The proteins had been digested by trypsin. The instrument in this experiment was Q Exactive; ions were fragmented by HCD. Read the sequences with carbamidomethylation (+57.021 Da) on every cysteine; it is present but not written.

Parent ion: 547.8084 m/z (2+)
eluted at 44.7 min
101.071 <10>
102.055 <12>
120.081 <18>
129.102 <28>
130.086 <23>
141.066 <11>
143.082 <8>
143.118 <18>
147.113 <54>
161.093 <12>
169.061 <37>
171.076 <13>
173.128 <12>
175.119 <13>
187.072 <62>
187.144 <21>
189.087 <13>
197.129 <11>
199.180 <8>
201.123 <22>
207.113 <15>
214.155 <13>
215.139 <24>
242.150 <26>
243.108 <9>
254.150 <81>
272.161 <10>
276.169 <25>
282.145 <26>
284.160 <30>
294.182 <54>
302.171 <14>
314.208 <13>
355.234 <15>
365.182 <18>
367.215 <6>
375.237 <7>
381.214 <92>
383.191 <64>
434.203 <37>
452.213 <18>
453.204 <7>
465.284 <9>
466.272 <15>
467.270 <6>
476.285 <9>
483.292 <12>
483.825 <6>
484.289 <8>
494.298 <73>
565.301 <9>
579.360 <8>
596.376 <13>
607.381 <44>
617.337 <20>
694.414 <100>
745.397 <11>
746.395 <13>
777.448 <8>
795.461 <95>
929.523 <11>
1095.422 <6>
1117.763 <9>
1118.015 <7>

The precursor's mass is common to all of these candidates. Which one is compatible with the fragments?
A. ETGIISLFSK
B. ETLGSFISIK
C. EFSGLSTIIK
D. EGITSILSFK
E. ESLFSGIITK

Candidate D, EGITSILSFK.

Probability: 99%
Peaks accounted for:
y1: 147.113
y2: 294.182
y3: 381.214
y4: 494.298
y5: 607.381
y6: 694.414
y7: 795.461
y9²⁺: 483.292
b2: 187.072
y1-H2O: 129.102
y1-NH3: 130.086
y4-H2O: 476.285
y7-H2O: 777.448
b2-H2O: 169.061
b3-H2O: 282.145
b4-H2O: 383.191
a1: 102.055
a3: 272.161
int TS-CO: 161.093
int TS-H2O: 171.076
int SI-CO: 173.128
int IT-CO: 187.144
int TS: 189.087
int IT-H2O: 197.129
int SI: 201.123
int IT: 215.139
int ITS-H2O: 284.160
int ITS: 302.171
int SIL: 314.208
immonium F: 120.081
Probable co-eluting peptide: QILQIIALQNQVTR [z=3] - y1 175.119, b2 242.150, y2 276.169, b3 355.234, y3 375.237, b5 596.376, y5 617.337, y6 745.397, y8 929.523